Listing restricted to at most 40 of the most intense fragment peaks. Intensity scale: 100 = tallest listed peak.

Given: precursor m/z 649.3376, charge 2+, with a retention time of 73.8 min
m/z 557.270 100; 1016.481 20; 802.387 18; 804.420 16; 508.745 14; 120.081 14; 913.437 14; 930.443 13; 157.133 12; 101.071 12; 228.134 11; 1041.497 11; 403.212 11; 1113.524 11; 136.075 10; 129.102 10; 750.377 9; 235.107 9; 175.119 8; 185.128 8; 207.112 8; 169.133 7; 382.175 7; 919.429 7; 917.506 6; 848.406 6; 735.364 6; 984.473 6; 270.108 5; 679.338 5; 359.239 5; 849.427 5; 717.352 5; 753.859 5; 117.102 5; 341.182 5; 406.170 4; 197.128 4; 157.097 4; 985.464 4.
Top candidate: ALPPAMQDDLAR [fairly high, 90%]
Modifications: none
Formula: C55H92N16O18S
Calculated monoisotopic mass: 1296.6496 Da
Precursor mass error: +8.5 ppm
Matched intensity: 44%
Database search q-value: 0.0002
Measured neutral mass: 1296.661 Da
Order not shown by the fragments: A1-L2, A5-M6, Q7-D9, L10-A11
Identified fragments: 557.270 (y10^2), 1016.481 (y9), 508.745 (y9^2), 157.133 (a2), 101.071 (imm Q), 175.119 (y1), 185.128 (b2), 919.429 (y8), 359.239 (y3), 717.352 (y6)
Looks chimeric with: DGPVQGNLDPMR [z=2] - 270.108 (b3), 403.212 (y3), 802.387 (y7), 930.443 (y8)

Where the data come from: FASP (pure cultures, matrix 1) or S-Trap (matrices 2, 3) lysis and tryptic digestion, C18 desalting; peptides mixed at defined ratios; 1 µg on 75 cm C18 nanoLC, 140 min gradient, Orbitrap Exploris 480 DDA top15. Cleaved with trypsin. Which instrument and fragmentation? Orbitrap Exploris 480 and HCD.